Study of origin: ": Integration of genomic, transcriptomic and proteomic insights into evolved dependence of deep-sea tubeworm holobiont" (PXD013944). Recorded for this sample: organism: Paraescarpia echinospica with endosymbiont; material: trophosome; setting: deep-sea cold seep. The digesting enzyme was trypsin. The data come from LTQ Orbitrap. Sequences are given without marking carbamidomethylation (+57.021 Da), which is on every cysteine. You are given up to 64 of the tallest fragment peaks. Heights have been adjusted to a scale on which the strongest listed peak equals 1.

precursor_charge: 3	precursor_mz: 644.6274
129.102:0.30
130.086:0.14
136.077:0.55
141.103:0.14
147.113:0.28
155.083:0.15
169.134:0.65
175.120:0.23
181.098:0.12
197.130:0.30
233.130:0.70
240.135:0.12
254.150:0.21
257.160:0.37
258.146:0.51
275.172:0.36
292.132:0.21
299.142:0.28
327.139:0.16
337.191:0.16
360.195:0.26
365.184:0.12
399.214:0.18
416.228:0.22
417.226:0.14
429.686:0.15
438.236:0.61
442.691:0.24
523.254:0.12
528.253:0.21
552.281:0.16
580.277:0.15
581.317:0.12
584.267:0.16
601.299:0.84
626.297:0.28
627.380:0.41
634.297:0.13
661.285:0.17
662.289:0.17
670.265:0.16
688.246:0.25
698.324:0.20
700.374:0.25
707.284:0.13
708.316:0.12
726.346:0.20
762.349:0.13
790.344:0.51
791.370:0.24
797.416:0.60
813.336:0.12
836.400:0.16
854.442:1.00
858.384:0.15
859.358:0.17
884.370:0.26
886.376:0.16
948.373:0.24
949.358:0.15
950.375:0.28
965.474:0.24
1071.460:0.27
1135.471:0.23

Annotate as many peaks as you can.
129.102 → y1-H2O
130.086 → y1-NH3
136.077 → imm Y
147.113 → y1
155.083 → int GP
197.130 → b2-CH4SO
233.130 → a2
254.150 → int GPV
257.160 → y2-H2O
258.146 → y2-NH3
275.172 → y2
292.132 → int YQ
360.195 → int PVY
399.214 → y6²⁺
438.236 → y3
523.254 → int PVYY
528.253 → b4-H2O
584.267 → y4-NH3
601.299 → y4
700.374 → y5
726.346 → b6-CH4SO
762.349 → a6
790.344 → b6
797.416 → y6
854.442 → y7
884.370 → b14-H2O²⁺
886.376 → b7-CH4SO
950.375 → b7
965.474 → y8-NH3
1071.460 → b9-CH4SO

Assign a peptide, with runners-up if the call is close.
M(+15.99)IERDECQGPVYYQK 0.99

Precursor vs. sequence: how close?
A theoretical m/z of 644.6257 puts the error at +2.6 ppm.

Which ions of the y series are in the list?
y1, y2, y3, y4, y5, y6 and y7.